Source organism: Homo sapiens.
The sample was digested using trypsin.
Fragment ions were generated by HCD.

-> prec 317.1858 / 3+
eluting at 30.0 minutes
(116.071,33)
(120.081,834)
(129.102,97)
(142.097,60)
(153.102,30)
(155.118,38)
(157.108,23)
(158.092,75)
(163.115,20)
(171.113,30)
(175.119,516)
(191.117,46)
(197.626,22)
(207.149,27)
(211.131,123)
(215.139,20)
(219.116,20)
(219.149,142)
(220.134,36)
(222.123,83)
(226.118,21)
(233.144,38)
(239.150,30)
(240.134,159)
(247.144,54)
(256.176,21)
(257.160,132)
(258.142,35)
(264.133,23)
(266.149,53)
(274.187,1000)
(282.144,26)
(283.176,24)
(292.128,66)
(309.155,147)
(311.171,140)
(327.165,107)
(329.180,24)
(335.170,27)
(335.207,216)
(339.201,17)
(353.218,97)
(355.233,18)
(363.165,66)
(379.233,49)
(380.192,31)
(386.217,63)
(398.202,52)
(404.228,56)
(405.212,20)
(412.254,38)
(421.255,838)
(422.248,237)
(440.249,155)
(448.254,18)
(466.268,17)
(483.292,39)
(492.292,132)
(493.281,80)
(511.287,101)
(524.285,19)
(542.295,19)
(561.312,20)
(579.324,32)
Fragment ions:
y1: 175.12
y2: 274.19
y3: 421.26
y3++: 211.13
y4: 492.29
y5: 579.32
b2: 258.14
y1-H2O: 157.11
y1-NH3: 158.09
y2-H2O: 256.18
y2-NH3: 257.16
y3-NH3: 404.23
y5-H2O: 561.31
b2-H2O: 240.13
b3-H2O: 353.22
b4-H2O: 440.25
b5-H2O: 511.29
int FV-CO: 219.15
int FV: 247.14
int SAFV: 405.21
immonium F: 120.08
Possible sequences:
  EKLSAFVR (near certain)
Intensity explained: 67%; From protein: Protein FAM200C (FAM200C, Q8IZ13); Position in protein: 403-410; Neutral mass: 948.536 Da